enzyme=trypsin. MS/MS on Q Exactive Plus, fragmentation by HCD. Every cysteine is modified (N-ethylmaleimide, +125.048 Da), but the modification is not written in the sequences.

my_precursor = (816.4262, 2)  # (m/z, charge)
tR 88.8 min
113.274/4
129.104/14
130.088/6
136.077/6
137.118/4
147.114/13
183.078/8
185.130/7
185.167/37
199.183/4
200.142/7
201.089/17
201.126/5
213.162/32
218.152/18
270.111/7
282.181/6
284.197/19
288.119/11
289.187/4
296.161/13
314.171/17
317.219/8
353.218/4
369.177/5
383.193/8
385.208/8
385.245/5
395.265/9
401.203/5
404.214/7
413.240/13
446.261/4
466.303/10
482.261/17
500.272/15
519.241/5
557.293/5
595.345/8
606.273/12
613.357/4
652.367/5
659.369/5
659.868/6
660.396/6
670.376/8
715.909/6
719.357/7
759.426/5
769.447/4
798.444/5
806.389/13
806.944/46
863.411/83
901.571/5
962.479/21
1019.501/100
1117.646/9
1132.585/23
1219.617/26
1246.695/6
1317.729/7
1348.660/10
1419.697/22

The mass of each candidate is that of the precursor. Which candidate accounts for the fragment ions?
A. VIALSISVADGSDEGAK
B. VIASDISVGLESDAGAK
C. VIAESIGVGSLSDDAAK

Which one? C, VIAESIGVGSLSDDAAK.

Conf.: high, 90%
Identified fragments: 129.10 (y1-H2O), 130.09 (y1-NH3), 147.11 (y1), 183.08 (AE-H2O internal), 185.13 (IA internal), 185.17 (a2), 200.14 (y2-H2O), 201.09 (AE internal), 201.13 (y2-NH3), 213.16 (b2), 218.15 (y2), 270.11 (AES-H2O internal), 284.20 (b3), 288.12 (AES internal), 289.19 (y3), 296.16 (IAE-H2O internal), 314.17 (IAE internal), 385.25 (a4), 401.20 (IAES internal), 404.21 (y4), 413.24 (b4), 482.26 (b5-H2O), 500.27 (b5), 519.24 (y5), 595.35 (b6-H2O), 606.27 (y6), 613.36 (b6), 652.37 (b7-H2O), 670.38 (b7), 719.36 (y7), 769.45 (b8), 806.39 (y8), 863.41 (y9), 962.48 (y10), 1019.50 (y11), 1132.59 (y12), 1219.62 (y13), 1348.66 (y14), 1419.70 (y15)